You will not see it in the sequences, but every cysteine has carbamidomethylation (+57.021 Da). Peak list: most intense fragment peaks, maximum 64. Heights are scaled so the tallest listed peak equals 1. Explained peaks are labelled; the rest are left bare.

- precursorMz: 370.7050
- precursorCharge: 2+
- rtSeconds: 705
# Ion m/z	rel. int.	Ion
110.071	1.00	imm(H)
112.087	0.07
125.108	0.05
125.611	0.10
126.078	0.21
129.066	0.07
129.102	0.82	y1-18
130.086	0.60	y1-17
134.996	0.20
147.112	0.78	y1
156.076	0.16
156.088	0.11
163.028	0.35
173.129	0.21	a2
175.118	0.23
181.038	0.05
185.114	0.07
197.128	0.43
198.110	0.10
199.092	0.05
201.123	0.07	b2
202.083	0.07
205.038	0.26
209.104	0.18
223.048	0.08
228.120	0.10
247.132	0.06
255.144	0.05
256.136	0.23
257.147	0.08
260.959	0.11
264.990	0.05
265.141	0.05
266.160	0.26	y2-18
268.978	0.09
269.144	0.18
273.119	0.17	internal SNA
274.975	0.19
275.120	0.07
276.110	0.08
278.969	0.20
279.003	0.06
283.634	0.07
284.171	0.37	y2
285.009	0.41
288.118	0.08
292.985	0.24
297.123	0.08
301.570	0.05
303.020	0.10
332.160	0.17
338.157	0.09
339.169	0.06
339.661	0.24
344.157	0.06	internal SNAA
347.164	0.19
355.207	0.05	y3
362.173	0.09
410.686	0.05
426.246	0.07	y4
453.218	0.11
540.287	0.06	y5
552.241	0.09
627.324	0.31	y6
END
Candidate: LSNAAHK (99%)
Mods: none; Formula: C31H53N11O10; Calculated mass: 739.3977 Da; Cleavages seen: 6 of 6; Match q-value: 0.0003; Source protein: Thyroxine-binding globulin (SERPINA7, P05543); Residues: 346-352; Protein's organism: Homo sapiens; Precursor neutral mass: 739.395 Da; Stretches of unproven order: none

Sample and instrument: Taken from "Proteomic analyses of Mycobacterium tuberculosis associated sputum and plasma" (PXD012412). Species listed for the study: Mycobacterium tuberculosis and Homo sapiens. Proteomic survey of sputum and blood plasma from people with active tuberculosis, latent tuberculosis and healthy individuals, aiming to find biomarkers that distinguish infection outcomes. Proteolysis was carried out with trypsin. Data were collected with HCD fragmentation on Q Exactive.